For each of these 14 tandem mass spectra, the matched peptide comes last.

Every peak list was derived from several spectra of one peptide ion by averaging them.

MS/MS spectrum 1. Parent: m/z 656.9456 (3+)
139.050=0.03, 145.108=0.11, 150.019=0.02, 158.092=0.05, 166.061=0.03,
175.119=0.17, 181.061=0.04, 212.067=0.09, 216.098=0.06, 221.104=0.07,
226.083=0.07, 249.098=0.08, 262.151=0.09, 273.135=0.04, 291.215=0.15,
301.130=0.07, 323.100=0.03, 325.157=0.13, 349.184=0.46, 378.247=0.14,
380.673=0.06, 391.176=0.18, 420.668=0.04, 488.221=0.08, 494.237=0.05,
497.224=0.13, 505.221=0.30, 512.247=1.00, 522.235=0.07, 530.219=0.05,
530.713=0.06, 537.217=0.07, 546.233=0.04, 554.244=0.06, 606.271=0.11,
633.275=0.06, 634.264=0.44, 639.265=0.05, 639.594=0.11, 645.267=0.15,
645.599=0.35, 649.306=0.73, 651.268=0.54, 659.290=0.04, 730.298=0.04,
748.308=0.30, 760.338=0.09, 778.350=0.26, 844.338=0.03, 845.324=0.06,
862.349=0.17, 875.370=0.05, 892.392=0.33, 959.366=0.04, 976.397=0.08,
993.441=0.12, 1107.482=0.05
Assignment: (+144.10)-MDNENNNTNEHYSSR
Confidence in the match: high, 99%
Peak annotations:
175.119 → y1+ +R
262.151 → y2+ +S
349.184 → y3+ +S
512.247 → y4+ +Y
649.306 → y5+ +H
325.157 → y5++
778.350 → y6+ +E
892.392 → y7+ +N
993.441 → y8+ +T
497.224 → y8++
1107.482 → y9+ +N
554.244 → y9++
391.176 → b2+ +(+144.10)-MD
505.221 → b3+ +N
634.264 → b4+ +E
748.308 → b5+ +N
862.349 → b6+ +N
976.397 → b7+ +N
158.092 → y1-NH3+
494.237 → y4-H2O+
760.338 → y6-H2O+
380.673 → y6-H2O++
875.370 → y7-NH3+
488.221 → y8-H2O++
730.298 → b5-H2O+
844.338 → b6-H2O+
845.324 → b6-NH3+
959.366 → b7-NH3+
606.271 → a4+
651.268 → p-NH3+++
216.098 → internal NT
273.135 → internal HY-CO
301.130 → internal HY
145.108 → intact tag

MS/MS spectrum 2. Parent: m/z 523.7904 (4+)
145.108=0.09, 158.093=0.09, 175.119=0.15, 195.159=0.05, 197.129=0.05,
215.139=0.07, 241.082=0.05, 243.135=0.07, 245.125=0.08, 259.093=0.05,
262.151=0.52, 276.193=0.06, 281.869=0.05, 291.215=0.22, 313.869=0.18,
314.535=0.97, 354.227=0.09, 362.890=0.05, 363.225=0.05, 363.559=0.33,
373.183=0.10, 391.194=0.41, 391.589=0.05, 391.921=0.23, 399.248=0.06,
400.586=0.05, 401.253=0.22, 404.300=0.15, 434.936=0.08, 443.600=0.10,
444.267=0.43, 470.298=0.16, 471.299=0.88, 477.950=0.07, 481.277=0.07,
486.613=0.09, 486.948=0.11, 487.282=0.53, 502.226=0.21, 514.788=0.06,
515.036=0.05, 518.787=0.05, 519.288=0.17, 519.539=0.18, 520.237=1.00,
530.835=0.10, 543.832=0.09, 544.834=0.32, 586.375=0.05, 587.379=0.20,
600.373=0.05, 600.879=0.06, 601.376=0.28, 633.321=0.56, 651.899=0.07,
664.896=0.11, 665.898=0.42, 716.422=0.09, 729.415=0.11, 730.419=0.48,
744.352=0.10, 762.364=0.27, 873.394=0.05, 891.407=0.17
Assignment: (+144.10)-K(+144.10)HK(+144.10)DFLEELEESR
Confidence in the match: high, 99%
Peak annotations:
175.119 → y1+ +R
262.151 → y2+ +S
391.194 → y3+ +E
520.237 → y4+ +E
633.321 → y5+ +L
762.364 → y6+ +E
891.407 → y7+ +E
276.193 → b3+++ +(+144.10)-K(+144.10)HK(+144.10)
471.299 → b4++ +D
314.535 → b4+++
544.834 → b5++ +F
363.559 → b5+++
601.376 → b6++ +L
401.253 → b6+++
665.898 → b7++ +E
444.267 → b7+++
730.419 → b8++ +E
487.282 → b8+++
158.093 → y1-NH3+
245.125 → y2-NH3+
373.183 → y3-H2O+
502.226 → y4-H2O+
744.352 → y6-H2O+
873.394 → y7-H2O+
519.288 → p-H2O++++
519.539 → p-NH3++++
215.139 → internal LE-CO
241.082 → internal EE-H2O
243.135 → internal LE
259.093 → internal EE
145.108 → intact tag

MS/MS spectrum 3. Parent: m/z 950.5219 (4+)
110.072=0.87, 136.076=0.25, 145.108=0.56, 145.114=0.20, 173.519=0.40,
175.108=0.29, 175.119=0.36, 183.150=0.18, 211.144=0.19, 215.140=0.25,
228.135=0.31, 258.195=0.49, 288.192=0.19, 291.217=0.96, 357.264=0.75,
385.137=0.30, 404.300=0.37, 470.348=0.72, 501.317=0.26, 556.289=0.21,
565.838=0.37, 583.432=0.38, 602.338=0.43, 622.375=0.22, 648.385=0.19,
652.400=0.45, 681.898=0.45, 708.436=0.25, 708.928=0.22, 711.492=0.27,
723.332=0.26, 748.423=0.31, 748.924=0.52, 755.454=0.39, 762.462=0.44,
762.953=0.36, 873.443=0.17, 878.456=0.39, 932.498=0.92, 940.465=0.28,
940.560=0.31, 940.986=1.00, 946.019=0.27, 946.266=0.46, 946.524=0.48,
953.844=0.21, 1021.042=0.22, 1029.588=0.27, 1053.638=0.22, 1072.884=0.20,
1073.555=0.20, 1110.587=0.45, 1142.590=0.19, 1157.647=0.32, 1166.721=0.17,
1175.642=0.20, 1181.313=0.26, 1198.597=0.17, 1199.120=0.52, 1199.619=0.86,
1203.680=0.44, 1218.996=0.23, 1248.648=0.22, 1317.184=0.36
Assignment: (+144.10)-IVILQNDIIHVNNQWSEDNK(+144.10)K(+144.10)NEMSIK(+144.10)
Confidence in the match: high, 99%
Peak annotations:
291.217 → y1+ +K(+144.10)
404.300 → y2+ +I
622.375 → y4+ +MS
762.462 → y9++
1021.042 → y13++
1199.120 → y16++ +NNQ
1248.648 → y17++ +V
1317.184 → y18++ +H
878.456 → y18+++
953.844 → y20+++ +II
1072.884 → y23+++ +QND
1110.587 → y24+++ +L
1181.313 → y26+++ +VI
258.195 → b1+ +(+144.10)-I
357.264 → b2+ +V
470.348 → b3+ +I
583.432 → b4+ +L
711.492 → b5+ +Q
940.560 → b7+ +ND
1053.638 → b8+ +I
1166.721 → b9+ +I
652.400 → b10++ +H
946.019 → p-H2O++++
946.266 → p-NH3++++
110.072 → imm. H
145.108 → intact tag
762.953 → y9++ M+1
946.524 → p-NH3++++ M+1
1199.619 → y16++ M+1

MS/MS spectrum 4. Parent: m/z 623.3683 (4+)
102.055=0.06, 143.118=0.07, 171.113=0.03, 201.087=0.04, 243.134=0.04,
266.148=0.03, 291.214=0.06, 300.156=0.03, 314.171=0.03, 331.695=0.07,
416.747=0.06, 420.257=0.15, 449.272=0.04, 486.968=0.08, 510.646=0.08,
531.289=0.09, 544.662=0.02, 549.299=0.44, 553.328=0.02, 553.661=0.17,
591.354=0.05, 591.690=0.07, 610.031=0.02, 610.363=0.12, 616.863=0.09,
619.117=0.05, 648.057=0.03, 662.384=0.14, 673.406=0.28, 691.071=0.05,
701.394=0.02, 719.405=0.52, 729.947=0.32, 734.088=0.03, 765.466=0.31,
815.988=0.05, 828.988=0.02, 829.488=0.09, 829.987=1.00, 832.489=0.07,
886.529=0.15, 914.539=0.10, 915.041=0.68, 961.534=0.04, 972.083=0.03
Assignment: (+144.10)-K(+144.10)K(+144.10)EDLDAILAELGIEEK(+144.10)
Confidence in the match: high, 99%
Peak annotations:
291.214 → y1+ +K(+144.10)
420.257 → y2+ +E
549.299 → y3+ +E
662.384 → y4+ +I
331.695 → y4++
719.405 → y5+ +G
832.489 → y6+ +L
416.747 → y6++
961.534 → y7+ +E
616.863 → b7++
673.406 → b8++ +I
449.272 → b8+++
729.947 → b9++ +L
486.968 → b9+++
765.466 → b10++ +A
510.646 → b10+++
829.987 → b11++ +E
553.661 → b11+++
886.529 → b12++ +L
591.354 → b12+++
915.041 → b13++ +G
610.363 → b13+++
648.057 → b14+++ +I
691.071 → b15+++ +E
734.088 → b16+++ +E
531.289 → y3-H2O+
266.148 → y3-H2O++
701.394 → y5-H2O+
619.117 → p-NH3++++
143.118 → internal LG-CO
171.113 → internal LG
201.087 → internal AE
243.134 → internal EL
300.156 → internal LDA
314.171 → internal LAE
102.055 → imm. E
591.690 → b12+++ M+1

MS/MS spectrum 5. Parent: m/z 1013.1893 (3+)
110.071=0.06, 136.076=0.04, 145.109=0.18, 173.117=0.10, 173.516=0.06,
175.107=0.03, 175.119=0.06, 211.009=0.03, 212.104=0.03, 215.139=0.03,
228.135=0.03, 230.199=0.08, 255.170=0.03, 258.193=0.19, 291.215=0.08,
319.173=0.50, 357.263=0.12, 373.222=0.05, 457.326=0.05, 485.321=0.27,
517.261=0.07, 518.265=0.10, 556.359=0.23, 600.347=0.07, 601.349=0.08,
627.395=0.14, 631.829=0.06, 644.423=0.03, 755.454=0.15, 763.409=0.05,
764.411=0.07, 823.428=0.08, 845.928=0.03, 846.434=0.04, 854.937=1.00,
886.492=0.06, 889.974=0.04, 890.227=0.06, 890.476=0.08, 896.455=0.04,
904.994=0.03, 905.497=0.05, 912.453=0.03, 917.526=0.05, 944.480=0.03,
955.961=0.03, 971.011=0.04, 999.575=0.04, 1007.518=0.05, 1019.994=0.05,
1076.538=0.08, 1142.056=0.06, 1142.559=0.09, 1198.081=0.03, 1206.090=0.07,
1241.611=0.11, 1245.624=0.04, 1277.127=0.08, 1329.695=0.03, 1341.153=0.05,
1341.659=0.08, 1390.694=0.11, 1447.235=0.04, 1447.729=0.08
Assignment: (+144.10)-LVQAAQMLQSDPYSVPARDYLIDGSR
Confidence in the match: high, 99%
Peak annotations:
175.119 → y1+ +R
319.173 → y3+ +GS
823.428 → y7+
631.829 → y11++
854.937 → y15++
912.453 → y16++ +D
955.961 → y17++ +S
1019.994 → y18++ +Q
1076.538 → y19++ +L
1142.056 → y20++ +M
1206.090 → y21++ +Q
1241.611 → y22++ +A
1277.127 → y23++ +A
1341.153 → y24++ +Q
1390.694 → y25++ +V
258.193 → b1+ +(+144.10)-L
357.263 → b2+ +V
485.321 → b3+ +Q
556.359 → b4+ +A
627.395 → b5+ +A
755.454 → b6+ +Q
886.492 → b7+ +M
999.575 → b8+ +L
1329.695 → b11+ +QSD
1245.624 → y11-NH3+
845.928 → y15-H2O++
230.199 → a1+
457.326 → a3+
1007.518 → p-NH3+++
228.135 → internal VQ
136.076 → imm. Y
145.109 → intact tag
846.434 → y15-H2O++ M+1
1142.559 → y20++ M+1
1341.659 → y24++ M+1

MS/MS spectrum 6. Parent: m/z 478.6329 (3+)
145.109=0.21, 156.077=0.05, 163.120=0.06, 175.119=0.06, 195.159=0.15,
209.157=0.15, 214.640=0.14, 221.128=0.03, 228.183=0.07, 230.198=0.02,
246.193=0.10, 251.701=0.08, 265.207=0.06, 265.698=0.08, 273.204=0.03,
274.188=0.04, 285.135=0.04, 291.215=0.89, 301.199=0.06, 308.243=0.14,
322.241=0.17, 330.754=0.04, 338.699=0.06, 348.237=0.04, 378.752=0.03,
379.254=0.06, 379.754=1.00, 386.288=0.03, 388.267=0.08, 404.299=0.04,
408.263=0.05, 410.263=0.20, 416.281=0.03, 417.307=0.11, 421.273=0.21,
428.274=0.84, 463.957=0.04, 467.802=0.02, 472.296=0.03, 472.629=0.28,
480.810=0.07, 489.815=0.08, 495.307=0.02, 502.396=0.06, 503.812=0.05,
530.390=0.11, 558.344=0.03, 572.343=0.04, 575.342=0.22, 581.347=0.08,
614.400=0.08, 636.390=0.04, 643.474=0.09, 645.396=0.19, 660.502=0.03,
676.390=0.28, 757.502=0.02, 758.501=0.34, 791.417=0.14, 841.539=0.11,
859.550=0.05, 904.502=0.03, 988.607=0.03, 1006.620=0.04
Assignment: (+144.10)-K(+144.10)ILDTFHK(+144.10)
Confidence in the match: high, 99%
Peak annotations:
291.215 → y1+ +K(+144.10)
428.274 → y2+ +H
214.640 → y2++
575.342 → y3+ +F
676.390 → y4+ +T
338.699 → y4++
791.417 → y5+ +D
904.502 → y6+ +L
417.307 → b1+ +(+144.10)-K(+144.10)
209.157 → b1++
530.390 → b2+ +I
265.698 → b2++
643.474 → b3+ +L
322.241 → b3++
758.501 → b4+ +D
379.754 → b4++
859.550 → b5+ +T
1006.620 → b6+ +F
503.812 → b6++
572.343 → b7++ +H
273.204 → y1-H2O+
274.188 → y1-NH3+
410.263 → y2-H2O+
841.539 → b5-H2O+
421.273 → b5-H2O++
988.607 → b6-H2O+
502.396 → a2+
472.629 → p-H2O+++
285.135 → internal FH
145.109 → intact tag

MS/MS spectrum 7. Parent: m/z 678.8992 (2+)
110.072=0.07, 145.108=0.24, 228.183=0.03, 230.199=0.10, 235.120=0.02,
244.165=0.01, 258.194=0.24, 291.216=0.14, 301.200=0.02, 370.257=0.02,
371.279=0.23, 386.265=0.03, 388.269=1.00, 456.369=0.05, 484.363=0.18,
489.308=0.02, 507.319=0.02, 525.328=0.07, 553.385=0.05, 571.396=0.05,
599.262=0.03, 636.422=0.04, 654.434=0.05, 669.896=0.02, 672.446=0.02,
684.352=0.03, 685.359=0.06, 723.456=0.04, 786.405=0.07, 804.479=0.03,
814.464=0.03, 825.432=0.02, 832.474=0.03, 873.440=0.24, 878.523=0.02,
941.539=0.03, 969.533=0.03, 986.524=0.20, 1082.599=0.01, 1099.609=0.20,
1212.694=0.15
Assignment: (+144.10)-IILSTC(+57.02)HPK(+144.10)
Confidence in the match: high, 99%
Peak annotations:
291.216 → y1+ +K(+144.10)
388.269 → y2+ +P
525.328 → y3+ +H
685.359 → y4+ +C(+57.02)
786.405 → y5+ +T
873.440 → y6+ +S
986.524 → y7+ +L
1099.609 → y8+ +I
258.194 → b1+ +(+144.10)-I
371.279 → b2+ +I
484.363 → b3+ +L
571.396 → b4+ +S
672.446 → b5+ +T
832.474 → b6+ +C(+57.02)
969.533 → b7+ +H
370.257 → y2-H2O+
507.319 → y3-H2O+
553.385 → b4-H2O+
654.434 → b5-H2O+
814.464 → b6-H2O+
230.199 → a1+
456.369 → a3+
804.479 → a6+
941.539 → a7+
669.896 → p-H2O++
235.120 → internal HP
110.072 → imm. H
145.108 → intact tag

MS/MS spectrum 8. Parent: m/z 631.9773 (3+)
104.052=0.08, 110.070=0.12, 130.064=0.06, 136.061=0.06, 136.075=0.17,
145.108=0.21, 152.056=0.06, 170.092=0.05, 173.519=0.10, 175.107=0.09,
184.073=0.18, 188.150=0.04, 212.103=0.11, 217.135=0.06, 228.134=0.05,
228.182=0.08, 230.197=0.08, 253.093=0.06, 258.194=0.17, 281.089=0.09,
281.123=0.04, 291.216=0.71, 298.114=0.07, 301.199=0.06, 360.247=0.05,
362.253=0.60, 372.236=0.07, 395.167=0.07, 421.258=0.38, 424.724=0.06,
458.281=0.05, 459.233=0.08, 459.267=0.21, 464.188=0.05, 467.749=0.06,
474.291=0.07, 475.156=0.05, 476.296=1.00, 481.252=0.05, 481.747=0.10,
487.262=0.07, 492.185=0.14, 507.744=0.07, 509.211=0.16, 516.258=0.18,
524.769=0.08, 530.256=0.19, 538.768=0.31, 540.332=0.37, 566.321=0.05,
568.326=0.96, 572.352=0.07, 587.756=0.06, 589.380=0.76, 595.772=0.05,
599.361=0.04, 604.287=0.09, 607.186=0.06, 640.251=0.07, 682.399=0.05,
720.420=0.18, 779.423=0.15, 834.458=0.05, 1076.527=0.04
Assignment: (+144.10)-IYFPNS(+79.97)NNMLNAK(+144.10)
Confidence in the match: high, 99%
Peak annotations:
291.216 → y1+ +K(+144.10)
362.253 → y2+ +A
476.296 → y3+ +N
589.380 → y4+ +L
720.420 → y5+ +M
834.458 → y6+ +N
258.194 → b1+ +(+144.10)-I
421.258 → b2+ +Y
568.326 → b3+ +F
779.423 → b5+ +PN
458.281 → y3-H2O+
459.267 → y3-NH3+
572.352 → y4-NH3+
1076.527 → b8-H3PO4+
230.197 → a1+
540.332 → a3+
212.103 → internal PN
228.134 → internal LN
607.186 → internal PNS(+79.97)NN
104.052 → imm. M
136.075 → imm. Y
145.108 → intact tag

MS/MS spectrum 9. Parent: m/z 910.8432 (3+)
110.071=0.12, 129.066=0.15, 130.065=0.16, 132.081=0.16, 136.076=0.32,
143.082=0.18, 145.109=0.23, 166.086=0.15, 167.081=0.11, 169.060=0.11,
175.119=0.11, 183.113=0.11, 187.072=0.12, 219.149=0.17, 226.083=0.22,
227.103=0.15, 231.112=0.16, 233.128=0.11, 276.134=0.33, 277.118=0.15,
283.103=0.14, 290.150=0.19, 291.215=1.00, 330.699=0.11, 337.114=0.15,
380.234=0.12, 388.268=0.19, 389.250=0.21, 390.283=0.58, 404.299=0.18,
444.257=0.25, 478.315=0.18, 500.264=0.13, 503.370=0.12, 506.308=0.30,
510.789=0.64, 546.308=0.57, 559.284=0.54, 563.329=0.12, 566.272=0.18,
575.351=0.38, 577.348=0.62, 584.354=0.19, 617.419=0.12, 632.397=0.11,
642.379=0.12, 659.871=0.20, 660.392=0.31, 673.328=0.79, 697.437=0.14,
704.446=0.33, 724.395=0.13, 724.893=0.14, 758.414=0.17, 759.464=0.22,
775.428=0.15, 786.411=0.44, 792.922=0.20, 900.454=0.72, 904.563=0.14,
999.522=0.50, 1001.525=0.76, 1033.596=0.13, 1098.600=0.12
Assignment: (+144.10)-K(+144.10)NEVFNALNEHLESISNIVK(+144.10)
Confidence in the match: high, 99%
Peak annotations:
291.215 → y1+ +K(+144.10)
390.283 → y2+ +V
503.370 → y3+ +I
704.446 → y5+ +SN
904.563 → y7+ +SI
1033.596 → y8+ +E
642.379 → y10++ +HL
660.392 → b3+ +(+144.10)-K(+144.10)NE
330.699 → b3++
759.464 → b4+ +V
380.234 → b4++
510.789 → b6++ +FN
546.308 → b7++ +A
659.871 → b9++ +LN
724.395 → b10++ +E
792.922 → b11++ +H
632.397 → a3+
110.071 → imm. H
145.109 → intact tag
724.893 → b10++ M+1

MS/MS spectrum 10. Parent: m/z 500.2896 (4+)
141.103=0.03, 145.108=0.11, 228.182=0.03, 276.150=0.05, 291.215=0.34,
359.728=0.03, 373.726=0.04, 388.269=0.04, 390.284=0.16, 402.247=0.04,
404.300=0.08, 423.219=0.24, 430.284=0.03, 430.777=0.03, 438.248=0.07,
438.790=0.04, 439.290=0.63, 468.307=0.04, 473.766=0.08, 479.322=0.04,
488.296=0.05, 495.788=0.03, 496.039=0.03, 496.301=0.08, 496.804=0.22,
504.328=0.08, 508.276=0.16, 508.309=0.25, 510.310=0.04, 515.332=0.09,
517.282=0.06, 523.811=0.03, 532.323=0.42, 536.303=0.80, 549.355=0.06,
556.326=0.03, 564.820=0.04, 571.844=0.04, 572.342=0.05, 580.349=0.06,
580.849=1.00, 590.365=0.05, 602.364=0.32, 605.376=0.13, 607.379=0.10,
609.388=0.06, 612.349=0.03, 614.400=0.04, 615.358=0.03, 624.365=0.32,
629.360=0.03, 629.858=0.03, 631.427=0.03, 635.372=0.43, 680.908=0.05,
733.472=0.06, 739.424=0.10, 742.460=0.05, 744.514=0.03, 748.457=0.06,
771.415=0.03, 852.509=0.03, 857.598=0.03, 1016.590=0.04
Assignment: (+144.10)-LTHLHEASILHSLNLR
Confidence in the match: high, 99%
Peak annotations:
402.247 → y3+ +NLR
515.332 → y4+ +L
602.364 → y5+ +S
739.424 → y6+ +H
852.509 → y7+ +L
496.301 → b3+ +(+144.10)-LTH
609.388 → b4+ +L
373.726 → b5++ +H
438.248 → b6++ +E
473.766 → b7++ +A
517.282 → b8++ +S
508.276 → b8-H2O++
564.820 → b9-H2O++
468.307 → a3+
495.788 → p-H2O++++
496.039 → p-NH3++++
145.108 → intact tag

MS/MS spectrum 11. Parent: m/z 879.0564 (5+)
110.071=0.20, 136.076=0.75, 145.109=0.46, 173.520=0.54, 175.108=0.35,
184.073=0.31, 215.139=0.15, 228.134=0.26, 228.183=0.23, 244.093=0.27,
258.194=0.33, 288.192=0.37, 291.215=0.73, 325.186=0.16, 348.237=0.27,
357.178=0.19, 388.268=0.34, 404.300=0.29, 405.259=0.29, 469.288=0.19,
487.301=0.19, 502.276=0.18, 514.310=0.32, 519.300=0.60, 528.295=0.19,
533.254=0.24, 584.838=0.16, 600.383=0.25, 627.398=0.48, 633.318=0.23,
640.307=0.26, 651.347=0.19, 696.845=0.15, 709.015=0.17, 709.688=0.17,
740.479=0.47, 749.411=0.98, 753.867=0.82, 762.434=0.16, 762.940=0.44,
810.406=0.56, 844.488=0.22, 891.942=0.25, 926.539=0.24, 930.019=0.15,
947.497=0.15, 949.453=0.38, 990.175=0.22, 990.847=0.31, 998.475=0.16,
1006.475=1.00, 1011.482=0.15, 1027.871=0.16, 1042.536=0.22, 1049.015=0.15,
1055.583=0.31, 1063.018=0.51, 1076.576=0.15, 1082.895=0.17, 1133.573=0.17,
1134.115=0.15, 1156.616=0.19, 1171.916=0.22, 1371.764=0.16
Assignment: (+144.10)-LC(+57.02)DNMNDK(+144.10)INIYDNIISEIK(+144.10)ELYNGNIVMNNK(+144.10)
Confidence in the match: high, 99%
Peak annotations:
291.215 → y1+ +K(+144.10)
405.259 → y2+ +N
519.300 → y3+ +N
749.411 → y5+ +VM
1134.115 → y17++
258.194 → b1+ +(+144.10)-L
533.254 → b3+ +C(+57.02)D
640.307 → b8++
696.845 → b9++ +I
753.867 → b10++ +N
810.406 → b11++ +I
891.942 → b12++ +Y
949.453 → b13++ +D
1006.475 → b14++ +N
1063.018 → b15++ +I
990.175 → b21+++
1027.871 → b22+++ +L
502.276 → y3-NH3+
633.318 → y4-NH3+
228.134 → internal IN
136.076 → imm. Y
145.109 → intact tag

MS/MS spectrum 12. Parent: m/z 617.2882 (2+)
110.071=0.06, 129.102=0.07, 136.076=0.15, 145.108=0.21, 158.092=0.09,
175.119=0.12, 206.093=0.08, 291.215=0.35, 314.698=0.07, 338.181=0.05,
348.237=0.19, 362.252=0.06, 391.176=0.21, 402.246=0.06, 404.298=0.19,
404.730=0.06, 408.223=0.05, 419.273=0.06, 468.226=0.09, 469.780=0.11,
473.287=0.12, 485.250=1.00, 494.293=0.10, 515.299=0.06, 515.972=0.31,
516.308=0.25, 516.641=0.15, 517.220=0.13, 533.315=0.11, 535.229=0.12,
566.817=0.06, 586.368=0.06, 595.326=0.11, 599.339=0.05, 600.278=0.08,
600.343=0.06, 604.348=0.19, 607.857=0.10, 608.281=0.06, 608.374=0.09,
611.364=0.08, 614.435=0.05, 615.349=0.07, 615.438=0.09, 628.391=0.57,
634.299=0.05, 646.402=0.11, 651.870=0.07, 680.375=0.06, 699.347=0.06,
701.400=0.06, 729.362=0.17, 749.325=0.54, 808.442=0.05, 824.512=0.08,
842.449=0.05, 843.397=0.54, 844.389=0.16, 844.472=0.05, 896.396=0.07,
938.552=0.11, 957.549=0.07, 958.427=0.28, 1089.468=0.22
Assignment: (+144.10)-MDGSVDFYR
Confidence in the match: high, 99%
Peak annotations:
175.119 → y1+ +R
338.181 → y2+ +Y
485.250 → y3+ +F
600.278 → y4+ +D
699.347 → y5+ +V
843.397 → y7+ +GS
958.427 → y8+ +D
391.176 → b2+ +(+144.10)-MD
535.229 → b4+ +GS
634.299 → b5+ +V
749.325 → b6+ +D
896.396 → b7+ +F
158.092 → y1-NH3+
468.226 → y3-NH3+
517.220 → b4-H2O+
608.281 → p-H2O++
136.076 → imm. Y
145.108 → intact tag
844.389 → y7+ M+1

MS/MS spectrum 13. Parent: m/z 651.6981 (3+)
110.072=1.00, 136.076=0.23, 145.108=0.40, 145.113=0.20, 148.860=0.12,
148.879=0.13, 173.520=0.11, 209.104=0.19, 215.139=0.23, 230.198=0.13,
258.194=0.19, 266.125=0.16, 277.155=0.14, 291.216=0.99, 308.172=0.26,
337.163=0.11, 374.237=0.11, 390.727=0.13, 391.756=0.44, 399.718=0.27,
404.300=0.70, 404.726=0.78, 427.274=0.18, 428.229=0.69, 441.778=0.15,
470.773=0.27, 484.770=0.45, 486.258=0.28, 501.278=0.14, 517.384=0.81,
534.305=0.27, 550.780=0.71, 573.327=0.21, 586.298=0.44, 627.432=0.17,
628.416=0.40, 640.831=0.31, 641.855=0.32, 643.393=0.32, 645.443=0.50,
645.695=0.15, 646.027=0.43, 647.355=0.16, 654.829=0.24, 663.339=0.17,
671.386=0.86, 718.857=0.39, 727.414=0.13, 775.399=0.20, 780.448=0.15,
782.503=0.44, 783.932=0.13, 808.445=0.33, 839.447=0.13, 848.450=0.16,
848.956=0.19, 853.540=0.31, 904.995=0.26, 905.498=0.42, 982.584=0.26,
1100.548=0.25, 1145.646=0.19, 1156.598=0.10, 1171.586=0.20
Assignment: (+144.10)-IENGLHYEAHQLIK(+144.10)
Confidence in the match: high, 99%
Peak annotations:
291.216 → y1+ +K(+144.10)
404.300 → y2+ +I
517.384 → y3+ +L
645.443 → y4+ +Q
782.503 → y5+ +H
391.756 → y5++
853.540 → y6+ +A
427.274 → y6++
982.584 → y7+ +E
1145.646 → y8+ +Y
573.327 → y8++
641.855 → y9++ +H
783.932 → y12++ +NGL
848.450 → y13++ +E
258.194 → b1+ +(+144.10)-I
501.278 → b3+ +EN
671.386 → b5+ +GL
808.445 → b6+ +H
404.726 → b6++
486.258 → b7++ +Y
1100.548 → b8+ +E
550.780 → b8++
1171.586 → b9+ +A
586.298 → b9++
654.829 → b10++ +H
718.857 → b11++ +Q
775.399 → b12++ +L
627.432 → y4-H2O+
628.416 → y4-NH3+
839.447 → y13-H2O++
230.198 → a1+
643.393 → a5+
780.448 → a6+
645.695 → p-H2O+++
646.027 → p-NH3+++
209.104 → internal AH
266.125 → internal HQ
308.172 → internal GLH
337.163 → internal AHQ
110.072 → imm. H
136.076 → imm. Y
145.108 → intact tag
848.956 → y13++ M+1

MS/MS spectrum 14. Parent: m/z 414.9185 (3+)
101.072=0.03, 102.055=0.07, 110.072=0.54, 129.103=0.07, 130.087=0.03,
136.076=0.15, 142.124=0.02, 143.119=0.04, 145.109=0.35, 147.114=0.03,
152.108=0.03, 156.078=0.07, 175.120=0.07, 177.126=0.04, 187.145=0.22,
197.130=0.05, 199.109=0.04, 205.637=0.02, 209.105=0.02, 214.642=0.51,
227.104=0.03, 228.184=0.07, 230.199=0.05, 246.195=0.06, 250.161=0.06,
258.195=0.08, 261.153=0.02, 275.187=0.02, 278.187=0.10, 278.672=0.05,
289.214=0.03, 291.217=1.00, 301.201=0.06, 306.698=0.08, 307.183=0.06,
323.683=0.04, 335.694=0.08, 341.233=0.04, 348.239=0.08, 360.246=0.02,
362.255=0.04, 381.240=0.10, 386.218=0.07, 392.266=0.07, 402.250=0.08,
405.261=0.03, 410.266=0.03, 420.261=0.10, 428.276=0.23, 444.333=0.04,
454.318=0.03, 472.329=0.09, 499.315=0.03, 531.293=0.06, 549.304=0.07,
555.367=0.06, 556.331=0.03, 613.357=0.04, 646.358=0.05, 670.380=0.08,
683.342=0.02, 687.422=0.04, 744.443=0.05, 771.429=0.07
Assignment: (+144.10)-ITLTGGGAHK(+144.10)
Confidence in the match: high, 99%
Peak annotations:
291.217 → y1+ +K(+144.10)
428.276 → y2+ +H
214.642 → y2++
499.315 → y3+ +A
250.161 → y3++
556.331 → y4+ +G
278.672 → y4++
613.357 → y5+ +G
307.183 → y5++
670.380 → y6+ +G
335.694 → y6++
771.429 → y7+ +T
386.218 → y7++
258.195 → b1+ +(+144.10)-I
472.329 → b3+ +TL
687.422 → b6+ +TGG
744.443 → b7+ +G
410.266 → y2-H2O+
341.233 → b2-H2O+
454.318 → b3-H2O+
555.367 → b4-H2O+
230.199 → a1+
444.333 → a3+
209.105 → internal AH
110.072 → imm. H
145.109 → intact tag

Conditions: Source species: Plasmodium falciparum. Fragmented by HCD.